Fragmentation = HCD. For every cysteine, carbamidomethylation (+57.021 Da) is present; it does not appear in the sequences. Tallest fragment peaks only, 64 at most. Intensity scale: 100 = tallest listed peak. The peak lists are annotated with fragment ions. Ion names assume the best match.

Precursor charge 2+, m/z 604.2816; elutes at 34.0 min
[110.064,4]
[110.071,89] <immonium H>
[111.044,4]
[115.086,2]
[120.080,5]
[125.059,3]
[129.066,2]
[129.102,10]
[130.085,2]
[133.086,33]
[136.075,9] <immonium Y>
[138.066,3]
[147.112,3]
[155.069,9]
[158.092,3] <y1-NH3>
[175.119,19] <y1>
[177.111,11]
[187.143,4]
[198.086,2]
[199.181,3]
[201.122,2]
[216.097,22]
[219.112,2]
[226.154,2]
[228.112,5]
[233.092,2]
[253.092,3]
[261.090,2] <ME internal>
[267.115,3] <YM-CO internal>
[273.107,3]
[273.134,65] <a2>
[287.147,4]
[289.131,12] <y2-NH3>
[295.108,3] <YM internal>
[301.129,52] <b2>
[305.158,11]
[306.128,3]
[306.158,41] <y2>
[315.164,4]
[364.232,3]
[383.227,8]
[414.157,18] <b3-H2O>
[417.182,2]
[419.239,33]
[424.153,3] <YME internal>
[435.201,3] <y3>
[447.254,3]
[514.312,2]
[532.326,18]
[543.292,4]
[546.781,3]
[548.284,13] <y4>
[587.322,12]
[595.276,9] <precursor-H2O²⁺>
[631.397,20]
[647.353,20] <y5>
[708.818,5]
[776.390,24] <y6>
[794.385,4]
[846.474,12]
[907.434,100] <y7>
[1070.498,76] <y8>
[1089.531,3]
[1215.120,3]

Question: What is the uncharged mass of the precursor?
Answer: 1206.549 Da; that is (m/z − 1.00728) times 2.

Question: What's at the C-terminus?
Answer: That is arginine (R).

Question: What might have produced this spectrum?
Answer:
* HYMEVLEMR (0.99)

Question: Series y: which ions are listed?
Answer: y1, y2, y3, y4, y5, y6, y7 and y8.

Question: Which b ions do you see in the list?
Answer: b2.